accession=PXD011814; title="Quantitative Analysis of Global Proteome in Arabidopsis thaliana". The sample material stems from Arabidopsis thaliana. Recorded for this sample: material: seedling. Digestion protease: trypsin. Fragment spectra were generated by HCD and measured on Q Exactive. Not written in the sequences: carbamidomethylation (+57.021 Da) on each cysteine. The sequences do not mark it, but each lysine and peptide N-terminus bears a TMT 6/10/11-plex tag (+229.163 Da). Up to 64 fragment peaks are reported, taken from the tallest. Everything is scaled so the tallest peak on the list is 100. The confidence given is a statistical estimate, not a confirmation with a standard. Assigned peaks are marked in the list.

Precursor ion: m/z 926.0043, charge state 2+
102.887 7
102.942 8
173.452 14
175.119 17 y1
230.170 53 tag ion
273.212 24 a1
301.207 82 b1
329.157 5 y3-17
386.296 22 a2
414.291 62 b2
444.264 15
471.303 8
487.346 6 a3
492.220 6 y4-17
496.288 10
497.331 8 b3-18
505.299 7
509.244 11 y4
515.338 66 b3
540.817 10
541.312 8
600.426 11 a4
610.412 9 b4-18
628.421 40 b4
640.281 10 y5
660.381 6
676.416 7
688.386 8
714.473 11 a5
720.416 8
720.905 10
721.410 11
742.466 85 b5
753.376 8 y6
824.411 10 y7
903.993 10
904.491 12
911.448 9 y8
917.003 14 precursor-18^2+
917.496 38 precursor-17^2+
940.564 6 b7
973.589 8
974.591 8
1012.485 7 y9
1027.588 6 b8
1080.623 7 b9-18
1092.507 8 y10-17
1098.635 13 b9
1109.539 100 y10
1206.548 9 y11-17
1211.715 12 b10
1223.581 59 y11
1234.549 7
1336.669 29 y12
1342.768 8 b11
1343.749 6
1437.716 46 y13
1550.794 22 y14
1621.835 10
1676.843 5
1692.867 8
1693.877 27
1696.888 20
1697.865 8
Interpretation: AITLNPTSAIMYGNR
Confidence in the match: 99%
Alternative assignments: -
Error: +0.9 ppm
Bond coverage: 12 of 14